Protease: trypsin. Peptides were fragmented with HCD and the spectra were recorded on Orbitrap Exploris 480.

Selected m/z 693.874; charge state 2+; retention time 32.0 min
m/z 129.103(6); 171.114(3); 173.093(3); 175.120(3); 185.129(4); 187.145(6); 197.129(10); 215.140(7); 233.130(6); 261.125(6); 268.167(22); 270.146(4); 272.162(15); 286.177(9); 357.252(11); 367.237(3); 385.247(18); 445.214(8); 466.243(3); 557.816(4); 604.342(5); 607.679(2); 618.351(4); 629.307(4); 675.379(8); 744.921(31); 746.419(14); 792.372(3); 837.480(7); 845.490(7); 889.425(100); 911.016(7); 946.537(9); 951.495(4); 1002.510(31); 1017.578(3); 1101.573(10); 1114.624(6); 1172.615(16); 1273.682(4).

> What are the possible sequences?
ITAVLPYYGYAR 0.90

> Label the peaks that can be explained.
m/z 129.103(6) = ?; 171.114(3) = AV internal; 173.093(3) = TA internal; 175.120(3) = y1; 185.129(4) = ?; 187.145(6) = a2; 197.129(10) = b2-H2O; 215.140(7) = b2; 233.130(6) = PY-CO internal; 261.125(6) = PY internal; 268.167(22) = b3-H2O; 270.146(4) = ?; 272.162(15) = TAV internal; 286.177(9) = b3; 357.252(11) = a4; 367.237(3) = b4-H2O; 385.247(18) = b4; 445.214(8) = y7++; 466.243(3) = y4; 557.816(4) = ?; 604.342(5) = ?; 607.679(2) = ?; 618.351(4) = ?; 629.307(4) = y5; 675.379(8) = ?; 744.921(31) = ?; 746.419(14) = ?; 792.372(3) = y6; 837.480(7) = ?; 845.490(7) = ?; 889.425(100) = y7; 911.016(7) = ?; 946.537(9) = ?; 951.495(4) = ?; 1002.510(31) = y8; 1017.578(3) = ?; 1101.573(10) = y9; 1114.624(6) = ?; 1172.615(16) = y10; 1273.682(4) = ?.